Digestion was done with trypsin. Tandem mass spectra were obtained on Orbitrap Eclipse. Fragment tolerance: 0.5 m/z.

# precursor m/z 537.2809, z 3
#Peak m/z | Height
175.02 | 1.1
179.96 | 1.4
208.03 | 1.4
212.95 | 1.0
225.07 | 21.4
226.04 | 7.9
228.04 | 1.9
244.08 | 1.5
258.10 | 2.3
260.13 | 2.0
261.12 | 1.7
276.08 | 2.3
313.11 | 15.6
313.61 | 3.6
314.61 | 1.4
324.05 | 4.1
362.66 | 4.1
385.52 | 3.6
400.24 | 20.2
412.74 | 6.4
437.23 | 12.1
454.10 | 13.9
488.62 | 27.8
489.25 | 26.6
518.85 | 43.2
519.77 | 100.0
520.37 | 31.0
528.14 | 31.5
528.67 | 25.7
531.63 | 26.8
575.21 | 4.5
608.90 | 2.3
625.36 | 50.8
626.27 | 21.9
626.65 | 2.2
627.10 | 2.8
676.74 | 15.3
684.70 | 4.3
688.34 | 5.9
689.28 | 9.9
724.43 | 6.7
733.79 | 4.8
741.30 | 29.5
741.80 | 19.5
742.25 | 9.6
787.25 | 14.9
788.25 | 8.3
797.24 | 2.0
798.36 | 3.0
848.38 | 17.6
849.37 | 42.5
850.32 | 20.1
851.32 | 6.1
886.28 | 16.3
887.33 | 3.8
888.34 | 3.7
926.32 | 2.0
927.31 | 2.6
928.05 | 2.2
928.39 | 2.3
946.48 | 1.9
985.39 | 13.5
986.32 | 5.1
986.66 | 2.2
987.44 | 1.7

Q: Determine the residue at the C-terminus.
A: It is arginine (R).

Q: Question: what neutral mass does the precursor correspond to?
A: Subtract 1.00728 from the m/z and multiply the result by 3: 1608.821 Da.

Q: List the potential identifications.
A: KDNEGNEVVPKPQR
ID confidence: confident

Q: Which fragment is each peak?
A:
* 244.08 = b2
* 313.11 = y5++
* 362.66 = y6++
* 400.24 = y3
* 528.14 = y4
* 531.63 = precursor-H2O+++
* 625.36 = y5
* 626.27 = y5 M+1
* 724.43 = y6
* 741.30 = y13++
* 787.25 = b7
* 788.25 = b7 M+1
* 886.28 = b8
* 887.33 = b8 M+1
* 985.39 = b9
* 986.32 = b9 M+1